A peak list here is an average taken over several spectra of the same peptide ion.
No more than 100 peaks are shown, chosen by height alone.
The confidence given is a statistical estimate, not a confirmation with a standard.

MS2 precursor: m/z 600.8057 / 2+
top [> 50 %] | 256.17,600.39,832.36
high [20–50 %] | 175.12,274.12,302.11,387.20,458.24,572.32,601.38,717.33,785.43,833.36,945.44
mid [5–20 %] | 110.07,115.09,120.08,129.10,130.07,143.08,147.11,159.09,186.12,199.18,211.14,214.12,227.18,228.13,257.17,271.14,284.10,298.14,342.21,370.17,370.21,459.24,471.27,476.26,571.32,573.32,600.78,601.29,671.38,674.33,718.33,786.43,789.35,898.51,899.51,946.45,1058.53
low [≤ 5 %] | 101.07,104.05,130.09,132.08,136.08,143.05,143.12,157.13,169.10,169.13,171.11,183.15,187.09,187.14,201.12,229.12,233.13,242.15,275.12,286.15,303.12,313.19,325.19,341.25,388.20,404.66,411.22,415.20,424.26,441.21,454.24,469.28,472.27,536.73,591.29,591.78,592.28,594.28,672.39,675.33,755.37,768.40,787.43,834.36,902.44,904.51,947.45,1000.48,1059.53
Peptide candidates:
- AALIDC[Carbamyl]LAPDR: 99%
Protein match: Outer membrane protein A (ompA, P0A910)
Residues: 318-328
Residues whose order the peaks leave open: P9-D10
Peak annotations: a2 (115.09), b2 (143.08), int(AP) (169.10), y1 (175.12), int(LI-CO) (199.18), int(ID-CO) (201.12), int(LI) (227.18), int(ID) (229.12), b3 (256.17), b3+i (257.17), y3-NH3 (370.17), y3 (387.20), y3+i (388.20), y4-NH3 (441.21), y4 (458.24), y4+i (459.24), y5 (571.32), y6 (717.33), y6+i (718.33), y7 (832.36), y7+i (833.36), y7+2i (834.36), y8 (945.44), y8+i (946.45), y8+2i (947.45), y9 (1058.53), y9+i (1059.53)

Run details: Sample source (organism): Escherichia coli. Fragmentation method: HCD.